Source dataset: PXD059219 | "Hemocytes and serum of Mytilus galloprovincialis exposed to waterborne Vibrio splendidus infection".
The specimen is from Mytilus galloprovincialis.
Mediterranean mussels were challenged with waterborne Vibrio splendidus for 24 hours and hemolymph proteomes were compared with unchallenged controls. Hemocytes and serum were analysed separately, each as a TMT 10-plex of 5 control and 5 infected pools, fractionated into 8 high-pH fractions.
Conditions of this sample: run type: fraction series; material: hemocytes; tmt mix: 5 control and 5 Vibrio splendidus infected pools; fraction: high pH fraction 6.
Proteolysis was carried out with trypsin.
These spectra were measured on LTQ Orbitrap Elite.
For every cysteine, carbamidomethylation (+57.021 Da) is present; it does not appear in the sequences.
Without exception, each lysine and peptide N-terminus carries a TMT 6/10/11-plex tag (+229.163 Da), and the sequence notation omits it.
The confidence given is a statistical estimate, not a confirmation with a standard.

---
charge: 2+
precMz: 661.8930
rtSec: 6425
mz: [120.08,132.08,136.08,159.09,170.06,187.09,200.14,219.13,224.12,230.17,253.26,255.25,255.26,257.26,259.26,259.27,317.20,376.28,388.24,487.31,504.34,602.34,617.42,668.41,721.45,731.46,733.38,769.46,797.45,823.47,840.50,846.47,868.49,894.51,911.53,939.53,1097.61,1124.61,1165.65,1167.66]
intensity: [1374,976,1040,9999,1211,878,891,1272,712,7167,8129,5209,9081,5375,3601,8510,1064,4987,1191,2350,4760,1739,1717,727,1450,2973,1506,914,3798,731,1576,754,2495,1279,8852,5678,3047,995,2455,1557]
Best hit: SAVDMLTK, probable, 90%
Molecular formula: C52[13C]8H105N11[15N]2O17S
Calculated monoisotopic mass: 1321.7681 Da
Precursor error: +2.5 ppm
Share of listed intensity explained: 18%
Bonds covered: 7 of 7
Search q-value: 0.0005
From protein: L-xylulose reductase (MGAL_10B077652, A0A8B6DNJ5)
Protein's organism: Mytilus galloprovincialis
Neutral mass: 1321.771 Da
Ion assignments:
y1+: 376.28
y4+: 721.45
b1+: 317.20
b2+: 388.24
b3+: 487.31
b4+: 602.34
b5+: 733.38
b6+: 846.47
tag ion: 230.17